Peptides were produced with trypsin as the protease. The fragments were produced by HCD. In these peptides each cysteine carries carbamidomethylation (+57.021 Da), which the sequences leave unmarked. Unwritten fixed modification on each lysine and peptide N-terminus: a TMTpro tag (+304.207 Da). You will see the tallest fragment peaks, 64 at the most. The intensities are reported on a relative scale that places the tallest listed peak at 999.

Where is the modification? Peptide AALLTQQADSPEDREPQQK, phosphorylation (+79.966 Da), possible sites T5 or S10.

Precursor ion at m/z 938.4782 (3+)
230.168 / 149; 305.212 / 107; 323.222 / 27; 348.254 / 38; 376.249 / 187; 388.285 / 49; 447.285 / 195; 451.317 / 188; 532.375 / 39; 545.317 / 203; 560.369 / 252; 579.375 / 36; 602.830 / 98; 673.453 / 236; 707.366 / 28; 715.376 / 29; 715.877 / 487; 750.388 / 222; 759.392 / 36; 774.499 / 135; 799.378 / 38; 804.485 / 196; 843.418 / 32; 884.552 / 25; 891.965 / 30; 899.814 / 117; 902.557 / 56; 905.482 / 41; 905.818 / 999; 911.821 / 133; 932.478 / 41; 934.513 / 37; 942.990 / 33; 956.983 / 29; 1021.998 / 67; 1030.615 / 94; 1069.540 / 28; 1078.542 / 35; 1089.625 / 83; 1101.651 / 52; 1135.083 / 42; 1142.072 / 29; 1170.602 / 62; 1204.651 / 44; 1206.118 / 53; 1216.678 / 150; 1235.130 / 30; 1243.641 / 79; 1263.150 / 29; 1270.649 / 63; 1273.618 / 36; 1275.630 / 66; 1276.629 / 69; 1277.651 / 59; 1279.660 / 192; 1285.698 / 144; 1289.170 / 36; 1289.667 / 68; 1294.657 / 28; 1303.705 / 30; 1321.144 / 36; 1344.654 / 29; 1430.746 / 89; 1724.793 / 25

Modification site S10, peptide AALLTQQADS[Phospho]PEDREPQQK. S10 accounts for b5 at 774.499, b7 at 1030.615 and b9 at 1216.678, which T5 cannot do.

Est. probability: 0.99
Assigned peaks: 905.82 parent-H3PO4^3 | 715.88 y9^2 | 560.37 b3 | 673.45 b4 | 750.39 y10-H3PO4^2 | 545.32 y6^2 | 804.49 y4 | 447.29 b2 | 451.32 y1 | 376.25 b1 | 1216.68 b9 | 1285.70 b10-H3PO4 | 774.50 b5 | 305.21 tag ion | 602.83 y7^2 | 1030.62 b7 | 1430.75 y9 | 1089.63 y6 | 1022.00 y15-H3PO4^2 | 1170.60 y18-H3PO4^2 | 902.56 b6 | 1101.65 b8 | 1204.65 y7 | 1135.08 y17-H3PO4^2 | 932.48 parent-H2O^3 | 532.38 a3 | 348.25 a1 | 799.38 y10^2 | 579.38 y2 | 1078.54 y16-H3PO4^2 | 843.42 y12-H3PO4^2 | 891.97 b14-H3PO4^2 | 707.37 y9-NH3^2 | 884.55 b6-H2O | 1724.79 b13